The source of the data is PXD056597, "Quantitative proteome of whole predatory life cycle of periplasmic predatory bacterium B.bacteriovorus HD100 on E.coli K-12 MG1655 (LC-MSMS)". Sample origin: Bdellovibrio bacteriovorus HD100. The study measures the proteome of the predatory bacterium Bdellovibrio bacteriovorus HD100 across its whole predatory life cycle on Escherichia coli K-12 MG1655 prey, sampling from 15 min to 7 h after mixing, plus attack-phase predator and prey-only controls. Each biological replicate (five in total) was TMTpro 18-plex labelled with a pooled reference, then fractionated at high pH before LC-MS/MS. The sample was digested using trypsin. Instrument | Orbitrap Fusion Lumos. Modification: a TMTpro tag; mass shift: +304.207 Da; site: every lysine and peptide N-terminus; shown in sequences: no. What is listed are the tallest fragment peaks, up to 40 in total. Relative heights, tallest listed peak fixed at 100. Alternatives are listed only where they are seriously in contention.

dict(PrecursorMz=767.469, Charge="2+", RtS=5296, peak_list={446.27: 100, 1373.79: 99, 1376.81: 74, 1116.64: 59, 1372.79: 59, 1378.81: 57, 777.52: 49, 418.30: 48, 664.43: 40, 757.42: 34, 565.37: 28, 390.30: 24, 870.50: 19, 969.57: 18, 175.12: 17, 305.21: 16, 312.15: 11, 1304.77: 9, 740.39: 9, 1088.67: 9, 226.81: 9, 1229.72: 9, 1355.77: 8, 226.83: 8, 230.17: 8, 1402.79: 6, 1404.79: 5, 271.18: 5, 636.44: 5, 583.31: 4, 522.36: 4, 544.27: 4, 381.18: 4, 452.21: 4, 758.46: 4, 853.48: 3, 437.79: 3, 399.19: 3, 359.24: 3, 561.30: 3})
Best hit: IFVLPVDSALR [secure]
Theoretical neutral mass: 1532.9251 Da | Intensity explained: 59% | Bonds covered: 8 of 10 | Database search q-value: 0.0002 | Measured neutral mass: 1532.923 Da
Identified fragments:
446.27 → y4
1116.64 → y10
777.52 → b4
418.30 → b1
664.43 → b3
757.42 → y7
565.37 → b2
390.30 → a1
870.50 → y8
969.57 → y9
175.12 → y1
305.21 → intact tag
312.15 → int. PVD
740.39 → y7-NH3
1088.67 → b7
271.18 → y2-NH3
636.44 → a3
583.31 → int. PVDSAL
544.27 → y5-NH3
758.46 → parent-H2O++
853.48 → y8-NH3
399.19 → int. PVDS
359.24 → y3
561.30 → y5